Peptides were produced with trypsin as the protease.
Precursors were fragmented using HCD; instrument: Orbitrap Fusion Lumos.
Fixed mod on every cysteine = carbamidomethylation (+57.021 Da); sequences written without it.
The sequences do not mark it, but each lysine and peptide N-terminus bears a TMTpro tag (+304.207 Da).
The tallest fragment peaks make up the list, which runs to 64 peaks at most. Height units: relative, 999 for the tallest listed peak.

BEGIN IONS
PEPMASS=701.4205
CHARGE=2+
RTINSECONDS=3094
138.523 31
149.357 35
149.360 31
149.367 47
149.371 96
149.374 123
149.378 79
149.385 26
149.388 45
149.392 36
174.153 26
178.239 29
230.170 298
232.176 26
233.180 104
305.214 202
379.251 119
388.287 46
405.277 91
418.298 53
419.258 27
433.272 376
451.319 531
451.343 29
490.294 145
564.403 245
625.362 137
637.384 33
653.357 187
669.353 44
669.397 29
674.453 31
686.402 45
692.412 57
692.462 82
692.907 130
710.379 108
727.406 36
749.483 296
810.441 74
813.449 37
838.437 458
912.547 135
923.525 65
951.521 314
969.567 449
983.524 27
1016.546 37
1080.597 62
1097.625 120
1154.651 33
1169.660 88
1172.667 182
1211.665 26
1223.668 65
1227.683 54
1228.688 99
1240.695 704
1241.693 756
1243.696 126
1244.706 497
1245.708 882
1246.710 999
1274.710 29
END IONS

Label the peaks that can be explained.
intact tag (305.21) | a1 (405.28) | b1 (433.27) | y1 (451.32) | b2 (490.29) | y2 (564.40) | a3 (625.36) | b3 (653.36) | y3-H2O (674.45) | precursor-H2O^2 (692.41) | y3 (692.46) | precursor-NH3^2 (692.91) | b4 (710.38) | y4 (749.48) | a5 (810.44) | b5 (838.44) | y5 (912.55) | a6 (923.53) | b6 (951.52) | y6 (969.57)

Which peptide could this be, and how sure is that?
QGYGQIK, almost certain

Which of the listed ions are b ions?
b1, b2, b3, b4, b5 and b6.

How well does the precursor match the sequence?
Error -0.6 ppm vs. calculated m/z 701.4209.

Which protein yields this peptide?
Inositol 1,4,5-trisphosphate receptor-interacting protein (ITPRIP, Q8IWB1), residues 238 to 244.

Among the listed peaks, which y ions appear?
y1, y2, y3, y4, y5 and y6.